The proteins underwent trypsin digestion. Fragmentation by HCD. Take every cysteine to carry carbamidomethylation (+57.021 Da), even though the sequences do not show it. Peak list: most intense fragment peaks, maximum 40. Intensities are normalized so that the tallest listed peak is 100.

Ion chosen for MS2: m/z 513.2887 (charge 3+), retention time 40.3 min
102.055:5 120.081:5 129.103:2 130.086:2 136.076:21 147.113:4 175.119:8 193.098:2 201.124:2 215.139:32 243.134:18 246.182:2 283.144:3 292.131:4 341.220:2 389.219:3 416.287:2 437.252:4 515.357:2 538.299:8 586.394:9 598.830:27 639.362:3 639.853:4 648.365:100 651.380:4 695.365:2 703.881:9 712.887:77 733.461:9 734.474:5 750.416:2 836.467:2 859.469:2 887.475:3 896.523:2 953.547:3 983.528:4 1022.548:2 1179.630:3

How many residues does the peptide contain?
A total of 13 residues.

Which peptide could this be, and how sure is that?
LEVGRFGQLTYVR (prob. 99%)

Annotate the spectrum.
648.365 = y11^2+; 712.887 = y12^2+; 215.139 = a2; 598.830 = y10^2+; 136.076 = imm(Y); 243.134 = b2; 703.881 = y12-H2O^2+; 175.119 = y1; 538.299 = y4; 120.081 = imm(F); 102.055 = imm(E); 639.853 = y11-NH3^2+; 651.380 = y5; 437.252 = y3; 983.528 = y8; 639.362 = y11-H2O^2+; 887.475 = b8; 1179.630 = y10-NH3; 836.467 = y7

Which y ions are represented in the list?
y1, y3, y4, y5, y7, y8, y10, y11 and y12.

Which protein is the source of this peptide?
Elongation factor G, mitochondrial (GFM1, Q96RP9), residues 360 to 372.

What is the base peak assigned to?
m/z 648.365, ion y11^2+, the last 11 residues (VGRFGQLTYVR), charge 2+.

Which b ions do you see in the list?
b2 and b8.